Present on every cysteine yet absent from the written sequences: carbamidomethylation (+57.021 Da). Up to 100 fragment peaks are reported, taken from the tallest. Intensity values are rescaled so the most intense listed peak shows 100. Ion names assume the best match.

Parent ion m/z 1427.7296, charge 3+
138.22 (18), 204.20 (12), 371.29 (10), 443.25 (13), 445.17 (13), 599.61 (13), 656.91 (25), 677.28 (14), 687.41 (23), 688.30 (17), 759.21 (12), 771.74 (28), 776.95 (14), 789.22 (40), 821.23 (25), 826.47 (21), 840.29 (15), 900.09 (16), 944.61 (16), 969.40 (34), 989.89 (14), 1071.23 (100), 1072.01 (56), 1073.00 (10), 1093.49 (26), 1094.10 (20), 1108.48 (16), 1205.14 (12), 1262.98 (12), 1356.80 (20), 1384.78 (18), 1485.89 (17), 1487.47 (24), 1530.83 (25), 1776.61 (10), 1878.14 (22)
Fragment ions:
789.22 y7
969.40 b17++
1878.14 y34++
1384.78 b24++
445.17 b8++
1262.98 b22++
371.29 y3-NH3
Best hit: ADQLVQSFAELDKKLLHMESQLQDVDPGGDLATVNSQLK
Reliability: tentative, 60%
Could also be: n/a
Measured neutral mass: 4280.167 Da

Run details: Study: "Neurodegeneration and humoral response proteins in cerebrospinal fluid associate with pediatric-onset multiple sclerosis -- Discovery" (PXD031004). Sample source (organism): Homo sapiens. Recorded for this sample: material: cerebrospinal fluid; time: first demyelinating attack. Proteolysis was carried out with trypsin. Acquired on Orbitrap Fusion. Fragment masses are of low resolution, good to about 0.5 m/z.